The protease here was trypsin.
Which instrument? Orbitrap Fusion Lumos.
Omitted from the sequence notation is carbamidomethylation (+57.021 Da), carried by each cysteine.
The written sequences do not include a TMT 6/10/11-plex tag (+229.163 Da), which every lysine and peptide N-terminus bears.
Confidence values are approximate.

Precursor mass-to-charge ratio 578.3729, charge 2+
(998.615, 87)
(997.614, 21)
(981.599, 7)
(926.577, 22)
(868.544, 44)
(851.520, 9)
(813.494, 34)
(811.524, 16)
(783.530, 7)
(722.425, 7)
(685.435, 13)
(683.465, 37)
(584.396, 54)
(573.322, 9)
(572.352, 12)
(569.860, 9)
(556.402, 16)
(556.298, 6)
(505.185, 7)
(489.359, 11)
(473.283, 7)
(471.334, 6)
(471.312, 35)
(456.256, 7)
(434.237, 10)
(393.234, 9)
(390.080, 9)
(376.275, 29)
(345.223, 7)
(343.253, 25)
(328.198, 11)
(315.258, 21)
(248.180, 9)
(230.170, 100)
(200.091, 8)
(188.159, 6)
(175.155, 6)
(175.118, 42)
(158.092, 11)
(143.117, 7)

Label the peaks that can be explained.
tag ion (230.170), b3+ (584.396), b6+ (868.544), y1+ (175.118), b4+ (683.465), b2+ (471.312), y7+ (813.494), b1+ (343.253), a1+ (315.258), a3+ (556.402), b5+ (811.524), y6+ (685.435), y5+ (572.352), y3-NH3+ (328.198), y1-NH3+ (158.092), b6-NH3+ (851.520), prec-NH3++ (569.860), y3+ (345.223), a5+ (783.530), y4+ (473.283), y4-NH3+ (456.256)

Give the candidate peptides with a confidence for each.
  LQLVQGIR	confident, 99%

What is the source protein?
Protein PAT1 homolog 1 (Patl1, Q3TC46), residues 763 to 770.

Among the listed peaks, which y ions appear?
y1, y3, y4, y5, y6 and y7.

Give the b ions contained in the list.
b1, b2, b3, b4, b5 and b6.